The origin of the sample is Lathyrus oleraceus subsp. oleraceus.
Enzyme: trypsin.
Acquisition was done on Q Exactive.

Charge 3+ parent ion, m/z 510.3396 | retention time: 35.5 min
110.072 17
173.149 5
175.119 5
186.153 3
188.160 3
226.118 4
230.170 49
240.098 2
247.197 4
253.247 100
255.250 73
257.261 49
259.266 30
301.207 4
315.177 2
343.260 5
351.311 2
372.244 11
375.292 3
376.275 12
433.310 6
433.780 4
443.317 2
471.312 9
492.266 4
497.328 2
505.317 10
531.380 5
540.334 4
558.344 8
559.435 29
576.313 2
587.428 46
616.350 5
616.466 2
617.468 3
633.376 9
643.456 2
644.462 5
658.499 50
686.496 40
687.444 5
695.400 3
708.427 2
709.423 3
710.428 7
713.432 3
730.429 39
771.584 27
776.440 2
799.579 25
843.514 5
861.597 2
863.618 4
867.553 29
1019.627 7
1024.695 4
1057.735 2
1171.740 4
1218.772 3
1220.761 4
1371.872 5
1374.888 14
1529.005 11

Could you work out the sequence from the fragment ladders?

At charge 3+, a precursor m/z of 510.3396 gives a neutral mass of 1527.997 Da.

y series, C-terminal residue first, counted from water plus a proton (19.018):
y1 376.275: +357.257 = K(+229.16)
y2 505.317: +129.042 = E
y3 633.376: +128.059 = Q
y4 730.429: +97.053 = P
y5 843.514: +113.085 = L/I
Last y ion to MH+: 685.49 = a mass that would fit K(+229.16) + V, after taking off the terminal +229.16

The b series is read from the N-terminus and starts from a proton (1.007):
b1 587.428: +586.421 = K(+229.16) with the terminal +229.16
b2 686.496: +99.068 = V
b3 799.579: +113.083 = L/I
b5 1024.695: +225.116 = a mass that would fit P + Q
Taking water and the last b ion from MH+ leaves 486.30 = a mass that would fit E + K(+229.16)

Assigned peptide (tmt)-K(tmt)VLPQEK(tmt), theoretical mass 1527.996 Da. Note that the steps do not separate L from I.

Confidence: near certain, 99%
Fragment assignments: 230.170 intact tag, 376.275 y1, 505.317 y2, 559.435 a1, 587.428 b1, 616.350 y3-NH3, 633.376 y3, 658.499 a2, 686.496 b2, 730.429 y4, 771.584 a3, 799.579 b3, 843.514 y5, 1024.695 b5, 1529.005 precursor